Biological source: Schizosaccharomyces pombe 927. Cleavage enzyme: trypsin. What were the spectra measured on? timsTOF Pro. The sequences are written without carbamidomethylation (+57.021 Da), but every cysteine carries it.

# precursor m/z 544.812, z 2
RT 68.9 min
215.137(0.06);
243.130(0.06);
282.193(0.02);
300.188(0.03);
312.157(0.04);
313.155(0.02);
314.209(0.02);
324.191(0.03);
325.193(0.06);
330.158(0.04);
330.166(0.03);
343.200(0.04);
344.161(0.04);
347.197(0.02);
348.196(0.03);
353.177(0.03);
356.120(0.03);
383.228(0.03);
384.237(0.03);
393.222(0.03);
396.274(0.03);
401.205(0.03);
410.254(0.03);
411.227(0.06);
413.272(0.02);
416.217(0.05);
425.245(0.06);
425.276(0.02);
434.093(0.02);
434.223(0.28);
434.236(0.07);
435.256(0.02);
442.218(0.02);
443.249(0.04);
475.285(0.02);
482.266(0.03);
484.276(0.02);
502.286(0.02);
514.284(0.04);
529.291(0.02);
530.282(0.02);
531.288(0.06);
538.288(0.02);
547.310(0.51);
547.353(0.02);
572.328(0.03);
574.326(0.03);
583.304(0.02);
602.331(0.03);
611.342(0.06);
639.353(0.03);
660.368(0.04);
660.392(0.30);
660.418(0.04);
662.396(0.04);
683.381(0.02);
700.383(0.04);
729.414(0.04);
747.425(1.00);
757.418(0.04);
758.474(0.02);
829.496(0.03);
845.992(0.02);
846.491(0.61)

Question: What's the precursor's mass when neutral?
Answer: Result 1087.609 Da; calc: (m/z − 1.00728) × 2.

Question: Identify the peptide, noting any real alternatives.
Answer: ELVSILSEAK
Est. probability: 99%

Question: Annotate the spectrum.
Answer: 747.425: y7; 846.491: y8; 547.310: y5; 660.392: y6; 434.223: y4; 243.130: b2; 411.227: b4-H2O; 215.137: a2; 416.217: y4-H2O; 443.249: int. ILSE; 729.414: y7-H2O; 401.205: int. LSEA; 324.191: b3-H2O; 330.166: y3-NH3; 314.209: a3; 347.197: y3; 529.291: y5-H2O; 413.272: int. LVSI; 530.282: y5-NH3

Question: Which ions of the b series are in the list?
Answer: b2.